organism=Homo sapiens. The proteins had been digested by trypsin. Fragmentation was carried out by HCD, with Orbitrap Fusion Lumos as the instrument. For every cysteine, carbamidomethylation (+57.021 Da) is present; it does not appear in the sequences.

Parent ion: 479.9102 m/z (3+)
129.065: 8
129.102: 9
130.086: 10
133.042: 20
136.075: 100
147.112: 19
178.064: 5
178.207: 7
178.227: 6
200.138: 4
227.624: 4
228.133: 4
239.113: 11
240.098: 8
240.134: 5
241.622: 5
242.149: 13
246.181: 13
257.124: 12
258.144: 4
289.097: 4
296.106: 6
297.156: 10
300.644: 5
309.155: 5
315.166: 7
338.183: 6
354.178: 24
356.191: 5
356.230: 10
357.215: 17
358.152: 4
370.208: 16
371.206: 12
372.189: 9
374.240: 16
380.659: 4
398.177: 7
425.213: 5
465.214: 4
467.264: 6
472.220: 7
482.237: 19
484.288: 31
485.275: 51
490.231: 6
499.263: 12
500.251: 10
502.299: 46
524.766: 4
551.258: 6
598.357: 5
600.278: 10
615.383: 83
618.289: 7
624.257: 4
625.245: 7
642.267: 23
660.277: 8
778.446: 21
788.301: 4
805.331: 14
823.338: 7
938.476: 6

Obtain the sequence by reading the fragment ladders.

A precursor at m/z 479.9102 with charge 3+ means a neutral mass of 1436.709 Da.

Take water plus a proton (19.018) as the start and read the y series from the C-terminus:
y1 147.112: +128.094 = K
y2 246.181: +99.069 = V
y3 374.240: +128.059 = Q
y4 502.299: +128.059 = Q
y5 615.383: +113.084 = L/I
y6 778.446: +163.063 = Y
y7 938.476: +160.030 = C(+57.02)
Final y -> MH+: 499.24 = residues left unassigned

b fragments, read from the N-terminus, starting with one proton (1.007):
b? 372.189: +371.182 = residues left unassigned
b? 500.251: +128.062 = Q
b? 660.277: +160.026 = C(+57.02)
b? 823.338: +163.061 = Y

Combined: [371.182]QCYLQQVK. These steps give only the mass of each gap. I and L are not distinguished.

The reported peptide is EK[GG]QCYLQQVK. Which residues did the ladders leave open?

The gap of 371.182 is EK[GG], calculated 371.180.
Its calculated mass is 1436.708 Da, and the precursor gives 1436.709.

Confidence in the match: 99%
Fragment matches:
m/z 129.102: y1-H2O
m/z 130.086: y1-NH3
m/z 133.042: imm C(cam)
m/z 136.075: imm Y
m/z 147.112: y1
m/z 200.138: QV-CO internal
m/z 228.133: QV internal
m/z 241.622: b3-H2O++
m/z 242.149: LQ internal
m/z 246.181: y2
m/z 257.124: QQ internal
m/z 289.097: QC internal
m/z 354.178: b2-H2O
m/z 356.191: QQV internal
m/z 356.230: y3-H2O
m/z 357.215: y3-NH3
m/z 370.208: LQQ internal
m/z 371.206: K[GG]Q internal
m/z 372.189: b2
m/z 374.240: y3
m/z 482.237: b3-H2O
m/z 484.288: y4-H2O
m/z 485.275: y4-NH3
m/z 500.251: b3
m/z 502.299: y4
m/z 598.357: y5-NH3
m/z 615.383: y5
m/z 642.267: b4-H2O
m/z 660.277: b4
m/z 778.446: y6
m/z 805.331: b5-H2O
m/z 823.338: b5
m/z 938.476: y7